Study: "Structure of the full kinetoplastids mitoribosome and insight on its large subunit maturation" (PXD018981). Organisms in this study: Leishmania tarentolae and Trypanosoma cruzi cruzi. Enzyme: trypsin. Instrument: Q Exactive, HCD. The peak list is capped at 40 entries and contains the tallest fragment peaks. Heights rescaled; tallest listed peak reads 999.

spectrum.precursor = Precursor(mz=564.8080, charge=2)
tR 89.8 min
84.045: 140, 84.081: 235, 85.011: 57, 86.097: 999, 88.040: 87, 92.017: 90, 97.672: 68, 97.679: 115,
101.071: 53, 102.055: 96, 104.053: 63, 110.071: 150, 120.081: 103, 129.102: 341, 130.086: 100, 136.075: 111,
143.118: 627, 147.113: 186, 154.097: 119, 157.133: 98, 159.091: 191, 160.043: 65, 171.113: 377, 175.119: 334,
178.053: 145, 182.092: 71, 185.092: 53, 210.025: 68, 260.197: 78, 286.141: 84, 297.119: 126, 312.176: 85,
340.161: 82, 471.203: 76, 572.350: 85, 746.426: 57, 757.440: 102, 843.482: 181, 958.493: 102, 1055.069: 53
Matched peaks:
147.113: y1
260.197: y2
746.426: y6
843.482: y7
958.493: y8
171.113: b2
286.141: b3
129.102: y1-H2O
130.086: y1-NH3
143.118: a2
340.161: PNQ internal
471.203: PNQM internal
84.045: immonium Q-NH3
84.081: immonium K-NH3
86.097: immonium L/I
88.040: immonium D
101.071: immonium Q
104.053: immonium M
Ranked matches:
1) GLDPNQMIIK | firm, 99%
Modifications: none; Monoisotopic mass: 1127.6009 Da; Precursor mass error: +0.5 ppm; Intensity explained: 62%; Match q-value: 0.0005; Stretches of unproven order: G1-L2, N5-I8